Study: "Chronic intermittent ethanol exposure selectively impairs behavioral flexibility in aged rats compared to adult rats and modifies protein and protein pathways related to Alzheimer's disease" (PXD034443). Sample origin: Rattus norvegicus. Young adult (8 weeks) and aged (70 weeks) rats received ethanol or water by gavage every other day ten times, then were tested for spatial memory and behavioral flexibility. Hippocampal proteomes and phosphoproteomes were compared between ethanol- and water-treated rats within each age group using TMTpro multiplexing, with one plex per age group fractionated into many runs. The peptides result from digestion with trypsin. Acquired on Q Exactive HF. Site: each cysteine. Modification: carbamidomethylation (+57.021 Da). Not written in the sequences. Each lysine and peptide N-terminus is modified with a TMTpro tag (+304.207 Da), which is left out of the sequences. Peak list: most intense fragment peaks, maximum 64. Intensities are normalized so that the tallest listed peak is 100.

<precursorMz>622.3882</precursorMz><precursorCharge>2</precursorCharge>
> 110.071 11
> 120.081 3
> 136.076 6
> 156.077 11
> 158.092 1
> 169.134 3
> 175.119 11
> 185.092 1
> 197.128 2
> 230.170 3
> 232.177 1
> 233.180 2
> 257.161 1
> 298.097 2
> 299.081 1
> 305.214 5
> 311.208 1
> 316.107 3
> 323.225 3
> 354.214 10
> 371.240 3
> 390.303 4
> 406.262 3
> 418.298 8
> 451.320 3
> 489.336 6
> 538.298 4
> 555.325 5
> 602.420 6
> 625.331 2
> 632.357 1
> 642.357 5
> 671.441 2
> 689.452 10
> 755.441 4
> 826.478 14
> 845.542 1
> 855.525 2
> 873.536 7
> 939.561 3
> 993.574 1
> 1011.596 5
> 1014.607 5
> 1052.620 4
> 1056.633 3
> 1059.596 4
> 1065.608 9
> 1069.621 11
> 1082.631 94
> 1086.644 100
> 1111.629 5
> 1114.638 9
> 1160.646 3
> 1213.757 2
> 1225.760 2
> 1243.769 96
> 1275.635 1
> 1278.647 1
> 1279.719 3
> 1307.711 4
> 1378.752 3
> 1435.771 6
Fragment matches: {"precursor": 1243.769, "y8": 826.478, "y1": 175.119, "b4": 689.452, "y3-NH3": 354.214, "b1": 418.298, "b6": 873.536, "b3": 602.420, "b2": 489.336, "whole tag": 305.214, "y6": 642.357, "y5": 555.325, "a1": 390.303, "y5-NH3": 538.298, "y7": 755.441, "y3": 371.240, "y6-NH3": 625.331, "b4-H2O": 671.441, "b6-H2O": 855.525, "y1-NH3": 158.092, "a6": 845.542, "y2-NH3": 257.161}
Peptide: IALSPSPVR
ID confidence: 99%
Alternatives: nothing close
Formula: C50[13C]7H99N13[15N]2O15
Calculated mass: 1242.7621 Da
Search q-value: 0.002
From protein: SH3-containing GRB2-like protein 3-interacting protein 1 (Sgip1, P0DJJ3)
Residues: 146-154
Organism: Rattus norvegicus
Neutral mass: 1242.762 Da
Termini: one end was not made by the enzyme